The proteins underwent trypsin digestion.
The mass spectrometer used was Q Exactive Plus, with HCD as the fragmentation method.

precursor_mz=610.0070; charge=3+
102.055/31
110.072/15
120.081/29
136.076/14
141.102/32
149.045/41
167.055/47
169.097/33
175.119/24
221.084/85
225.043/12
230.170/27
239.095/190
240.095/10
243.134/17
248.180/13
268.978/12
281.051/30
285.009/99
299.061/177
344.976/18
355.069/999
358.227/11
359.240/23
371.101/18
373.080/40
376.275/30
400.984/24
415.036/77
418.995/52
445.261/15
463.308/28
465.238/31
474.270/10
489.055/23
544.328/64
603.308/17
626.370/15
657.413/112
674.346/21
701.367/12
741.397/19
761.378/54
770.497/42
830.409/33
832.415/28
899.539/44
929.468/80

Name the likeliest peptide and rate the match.
(tmt)-QSVLLEPASAEDLAR
Reliability: 99%
Alternative assignments: none found

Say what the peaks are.
102.055 = immonium E, 175.119 = y1, 230.170 = cleaved tag, 358.227 = b1, 359.240 = y3, 445.261 = b2, 465.238 = y9++, 474.270 = y4, 544.328 = b3, 603.308 = y5, 657.413 = b4, 674.346 = y6, 761.378 = y7, 770.497 = b5, 832.415 = y8, 899.539 = b6, 929.468 = y9
Likely also present: (tmt)-DELNELM(ox)DYSK(tmt) (3+), giving 376.275 = y1, 463.308 = y2, 626.370 = y3, 701.367 = b4, 741.397 = y4, 830.409 = b5